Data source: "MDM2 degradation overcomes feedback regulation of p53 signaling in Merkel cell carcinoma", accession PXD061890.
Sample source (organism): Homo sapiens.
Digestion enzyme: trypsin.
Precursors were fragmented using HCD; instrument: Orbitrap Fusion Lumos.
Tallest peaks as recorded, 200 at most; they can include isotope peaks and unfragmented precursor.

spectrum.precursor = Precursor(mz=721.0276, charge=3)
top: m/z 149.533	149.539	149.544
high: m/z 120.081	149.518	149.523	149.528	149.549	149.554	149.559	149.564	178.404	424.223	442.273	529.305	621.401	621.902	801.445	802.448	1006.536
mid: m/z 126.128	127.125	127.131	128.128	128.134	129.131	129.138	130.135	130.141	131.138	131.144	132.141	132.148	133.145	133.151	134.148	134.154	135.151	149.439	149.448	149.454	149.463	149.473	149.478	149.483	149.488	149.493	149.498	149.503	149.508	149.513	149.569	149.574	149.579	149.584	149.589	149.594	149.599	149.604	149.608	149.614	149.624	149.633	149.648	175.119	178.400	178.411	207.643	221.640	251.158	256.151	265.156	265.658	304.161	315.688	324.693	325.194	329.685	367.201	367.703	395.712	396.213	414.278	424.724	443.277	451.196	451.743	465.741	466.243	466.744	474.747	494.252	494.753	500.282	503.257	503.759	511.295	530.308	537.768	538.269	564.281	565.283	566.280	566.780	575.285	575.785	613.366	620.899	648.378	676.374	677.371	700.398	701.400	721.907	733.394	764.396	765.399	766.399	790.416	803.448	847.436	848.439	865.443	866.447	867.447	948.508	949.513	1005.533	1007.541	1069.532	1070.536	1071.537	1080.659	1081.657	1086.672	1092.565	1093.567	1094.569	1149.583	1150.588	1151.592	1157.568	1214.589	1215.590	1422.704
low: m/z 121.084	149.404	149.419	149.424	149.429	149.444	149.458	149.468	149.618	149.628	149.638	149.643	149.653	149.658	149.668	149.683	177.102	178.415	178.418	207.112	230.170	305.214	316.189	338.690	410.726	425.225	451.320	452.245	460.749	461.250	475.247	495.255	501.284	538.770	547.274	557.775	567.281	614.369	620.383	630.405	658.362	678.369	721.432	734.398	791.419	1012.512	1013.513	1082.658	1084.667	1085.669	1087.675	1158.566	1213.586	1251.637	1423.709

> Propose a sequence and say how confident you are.
(+304.21)-HSFGGGTGSGFTSLLM(+15.99)ER
Estimated confidence: confident, 99%

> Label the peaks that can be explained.
442.273 -> b1 | 120.081 -> F immonium | 801.445 -> y7-CH4SO | 529.305 -> b2 | 1006.536 -> y9-CH4SO iso1 | 802.448 -> y7-CH4SO iso1 | 424.223 -> b6^2+ | 865.443 -> y7 | 466.243 -> b7-H2O^2+ iso1 | 1005.533 -> y9-CH4SO | 424.724 -> b6^2+ iso1 | 866.447 -> y7 iso1 | 700.398 -> y6-CH4SO | 465.741 -> b7-H2O^2+ | 395.712 -> b5^2+ | 764.396 -> y6 | 265.156 -> b2^2+ | 538.269 -> b9-H2O^2+ iso1 | 701.400 -> y6-CH4SO iso1 | 221.640 -> b1^2+ | 566.780 -> b10-H2O^2+ iso1 | 132.148 -> reporter | 134.148 -> reporter | 537.768 -> b9-H2O^2+ | 1149.583 -> y11-CH4SO | 175.119 -> y1 | 367.201 -> b4^2+ | 134.154 -> reporter | 132.141 -> reporter | 1093.567 -> y10-CH4SO iso1 | 396.213 -> b5^2+ iso1 | 367.703 -> b4^2+ iso1 | 1007.541 -> y9-CH4SO iso2 | 676.374 -> b3 | 133.151 -> reporter | 765.399 -> y6 iso1 | 494.252 -> b8-H2O^2+ | 564.281 -> y4 | 129.138 -> reporter | 566.280 -> b10-H2O^2+ | 474.747 -> b7^2+ | 127.131 -> reporter | 790.416 -> b5 | 948.508 -> y8-CH4SO | 949.513 -> y8-CH4SO iso1 | 128.128 -> reporter | 500.282 -> y4-CH4SO | 494.753 -> b8-H2O^2+ iso1 | 414.278 -> a1 | 1092.565 -> y10-CH4SO | 503.759 -> b8^2+ iso1 | 126.128 -> reporter | 129.131 -> reporter | 530.308 -> b2 iso1 | 128.134 -> reporter | 503.257 -> b8^2+ | 867.447 -> y7 iso2 | 130.141 -> reporter | 130.135 -> reporter | 131.144 -> reporter | 135.151 -> reporter | 133.145 -> reporter | 847.436 -> b6 | 1069.532 -> y9 | 677.371 -> b3 iso1 | 733.394 -> b4 | 575.785 -> b10^2+ iso1 | 131.138 -> reporter | 613.366 -> y5-CH4SO | 443.277 -> b1 iso1 | 451.196 -> y3 | 565.283 -> y4 iso1 | 466.744 -> b7-H2O^2+ iso2 | 511.295 -> b2-H2O | 256.151 -> b2-H2O^2+ | 848.439 -> b6 iso1 | 575.285 -> b10^2+ | 329.685 -> b3-H2O^2+ | 127.125 -> reporter | 265.658 -> b2^2+ iso1 | 304.161 -> y2 | 803.448 -> y7-CH4SO iso2 | 766.399 -> y6 iso2 | 1094.569 -> y10-CH4SO iso2 | 648.378 -> a3 | 614.369 -> y5-CH4SO iso1 | 567.281 -> b10-H2O^2+ iso2 | 1013.513 -> y8 iso1 | 121.084 -> F immonium iso1 | 791.419 -> b5 iso1 | 425.225 -> b6^2+ iso2 | 305.214 -> tag ion | 1213.586 -> y11 | 734.398 -> b4 iso1 | 678.369 -> b3 iso2 | 1012.512 -> y8 | 338.690 -> b3^2+ | 501.284 -> y4-CH4SO iso1 | 495.255 -> b8-H2O^2+ iso2 | 538.770 -> b9-H2O^2+ iso2 | 658.362 -> b3-H2O | 475.247 -> b7^2+ iso1

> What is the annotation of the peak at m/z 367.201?
Assignment for m/z 367.201: b4^2+, i.e. the first 4 residues (HSFG), charge 2+.

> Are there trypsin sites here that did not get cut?
None present.

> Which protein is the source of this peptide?
Tubulin alpha-1A chain (TUBA1A, Q71U36), residues 139 to 156 (not unique: other genes encoding it, 4).